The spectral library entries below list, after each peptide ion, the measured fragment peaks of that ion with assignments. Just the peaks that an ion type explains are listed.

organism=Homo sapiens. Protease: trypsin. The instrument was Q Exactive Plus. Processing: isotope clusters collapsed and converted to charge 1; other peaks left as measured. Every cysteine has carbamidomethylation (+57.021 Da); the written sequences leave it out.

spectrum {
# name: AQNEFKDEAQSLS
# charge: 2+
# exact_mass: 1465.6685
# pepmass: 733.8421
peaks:
101.0712 (31.4) [Imm-Q]
120.0806 (11.5) [Imm-F]
183.0767 (34.4) [b2-NH3]
200.1029 (73.7) [b2]
201.1234 (39.9) [y2-H2O]
219.1344 (20.7) [y2]
288.1567 (5.7) [y3-H2O]
443.1891 (15.6) [b4]
562.2582 (100.0) [a5]
590.2582 (11.7) [b5]
615.7734 (56.8) [b11-H2O 2+]
624.7757 (5.8) [b11 2+]
962.4201 (20.9) [b8]
1024.4753 (6.4) [y9]
1033.4606 (5.6) [b9]
1161.5144 (17.3) [b10]
1231.5270 (10.3) [b11-NH3]
1248.5251 (14.5) [b11]
1267.5658 (6.3) [y11]
}
Estimated probability: 99%

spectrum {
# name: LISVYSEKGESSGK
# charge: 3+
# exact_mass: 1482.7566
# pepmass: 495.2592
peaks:
102.0556 (2.9) [Imm-E]
129.1024 (13.7) [y1-H2O]
130.0860 (2.2) [y1-NH3]
136.0757 (11.6) [Imm-Y]
147.1128 (4.2) [y1]
187.1074 (6.2) [y2-NH3]
199.1805 (43.7) [a2]
227.1750 (10.0) [b2]
378.2006 (2.6) [y4]
564.2656 (5.1) [y6]
585.7846 (5.6) [y11 2+]
620.2948 (2.5) [y12-H2O 2+]
692.3576 (2.3) [y7]
821.4014 (1.7) [y8]
908.4319 (5.6) [y9]
1071.4954 (44.4) [y10]
1257.5948 (100.0) [y12]
1370.6743 (14.9) [y13]
}
Estimated probability: 99%

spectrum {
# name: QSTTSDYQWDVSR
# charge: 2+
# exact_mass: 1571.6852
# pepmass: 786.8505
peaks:
175.1194 (38.2) [y1]
198.0873 (32.5) [b2-H2O]
216.0975 (60.4) [b2]
262.1508 (56.1) [y2]
361.2193 (21.6) [y3]
476.2450 (24.0) [y4]
603.2210 (17.3) [b6-NH3]
662.3208 (53.7) [y5]
790.3800 (73.3) [y6]
953.4416 (87.1) [y7]
1068.4678 (84.3) [y8]
1155.5017 (100.0) [y9]
1357.5911 (81.0) [y11]
}
Estimated probability: 99%